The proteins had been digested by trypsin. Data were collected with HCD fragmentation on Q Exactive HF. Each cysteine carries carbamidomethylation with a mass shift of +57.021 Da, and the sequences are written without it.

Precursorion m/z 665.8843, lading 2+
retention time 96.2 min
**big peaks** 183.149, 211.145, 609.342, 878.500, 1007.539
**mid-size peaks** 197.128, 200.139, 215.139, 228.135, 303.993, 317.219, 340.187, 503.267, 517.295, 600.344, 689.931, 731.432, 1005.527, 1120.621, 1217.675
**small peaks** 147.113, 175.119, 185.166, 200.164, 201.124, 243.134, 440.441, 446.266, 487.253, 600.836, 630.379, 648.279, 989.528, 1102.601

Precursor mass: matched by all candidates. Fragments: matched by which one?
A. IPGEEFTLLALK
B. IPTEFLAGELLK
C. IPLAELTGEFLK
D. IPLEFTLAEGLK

D

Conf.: secure
Assigned peaks: y1 = 147.11, a2 = 183.15, int. TL-H2O = 197.13, b2 = 211.15, int. TL = 215.14, int. LE = 243.13, y3 = 317.22, int. PLE = 340.19, y4 = 446.27, int. PLEF = 487.25, y5 = 517.30, b5 = 600.34, y11-NH3++ = 600.84, y11++ = 609.34, y6 = 630.38, y7 = 731.43, y8 = 878.50, y9-H2O = 989.53, y9 = 1007.54, y10-H2O = 1102.60, y10 = 1120.62, y11 = 1217.68